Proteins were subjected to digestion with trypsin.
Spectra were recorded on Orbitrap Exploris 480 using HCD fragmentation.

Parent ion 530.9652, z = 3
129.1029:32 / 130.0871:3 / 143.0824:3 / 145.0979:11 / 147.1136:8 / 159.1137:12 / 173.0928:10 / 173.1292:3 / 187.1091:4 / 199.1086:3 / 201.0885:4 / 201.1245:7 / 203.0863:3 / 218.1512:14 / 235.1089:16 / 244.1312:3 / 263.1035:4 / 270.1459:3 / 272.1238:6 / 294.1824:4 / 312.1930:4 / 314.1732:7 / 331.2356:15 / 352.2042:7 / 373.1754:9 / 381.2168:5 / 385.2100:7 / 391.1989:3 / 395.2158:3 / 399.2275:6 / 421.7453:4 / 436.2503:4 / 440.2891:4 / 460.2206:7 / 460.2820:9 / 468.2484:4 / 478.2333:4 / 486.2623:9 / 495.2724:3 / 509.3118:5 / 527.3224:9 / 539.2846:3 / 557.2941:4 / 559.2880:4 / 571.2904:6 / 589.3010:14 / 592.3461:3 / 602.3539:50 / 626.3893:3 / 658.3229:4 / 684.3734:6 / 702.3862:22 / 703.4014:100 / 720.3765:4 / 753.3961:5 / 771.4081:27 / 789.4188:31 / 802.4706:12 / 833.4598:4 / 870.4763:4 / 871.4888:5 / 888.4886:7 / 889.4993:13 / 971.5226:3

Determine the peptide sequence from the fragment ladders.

A precursor at m/z 530.9652 with charge 3+ means a neutral mass of 1589.874 Da.

y fragments, read from the C-terminus, starting with one water and one proton (19.018):
y1 147.1136: +128.0958 = K
y2 218.1512: +71.0376 = A
y3 331.2356: +113.0844 = L/I
y4 460.2820: +129.0464 = E
y6 602.3539: +142.0719 = possibly A + A
y7 703.4014: +101.0475 = T
y8 802.4706: +99.0692 = V
y9 889.4993: +87.0287 = S
Intact peptide (MH+) less the final y ion: 701.38 = residues left unassigned

b ladder (N-terminus first), start = proton (1.007):
b2 263.1035: +262.0962 = a gap consistent with D + F, or M + M
b3 391.1989: +128.0954 = K
b5 589.3010: +198.1021 = a gap consistent with P + T
b6 702.3862: +113.0852 = L/I
b7 789.4188: +87.0326 = S
b8 888.4886: +99.0698 = V

Sequence with mass gaps: <262.0962>K<198.1021>LSVT<142.0719>ELAK. Each L may be isoleucine.

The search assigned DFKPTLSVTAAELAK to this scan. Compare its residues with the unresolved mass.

262.0962 = DF (calculated 262.095)
198.1021 = PT (calculated 198.100)
142.0719 = AA (calculated 142.074)
The peptide's calculated mass is 1589.866 Da.

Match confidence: confident, 99%
Ion assignments:
mz,ion
147.1136,y1
218.1512,y2
331.2356,y3
460.2820,y4
602.3539,y6
703.4014,y7
352.2042,y7++
802.4706,y8
889.4993,y9
263.1035,b2
391.1989,b3
589.3010,b5
702.3862,b6
789.4188,b7
395.2158,b7++
888.4886,b8
495.2724,b9++
129.1029,y1-H2O
130.0871,y1-NH3
201.1245,y2-NH3
871.4888,y9-H2O
436.2503,y9-H2O++
571.2904,b5-H2O
684.3734,b6-H2O
771.4081,b7-H2O
870.4763,b8-H2O
971.5226,b9-H2O
486.2623,b9-H2O++
235.1089,a2
143.0824,int AA
145.0979,int TA-CO
159.1137,int SV-CO
173.0928,int TA
187.1091,int SV
199.1086,int PT
201.0885,int AE
244.1312,int TAA
272.1238,int AAE
294.1824,int PTL-H2O
312.1930,int PTL
314.1732,int AEL
373.1754,int TAAE
385.2100,int AAEL
399.2275,int PTLS
440.2891,int KPTL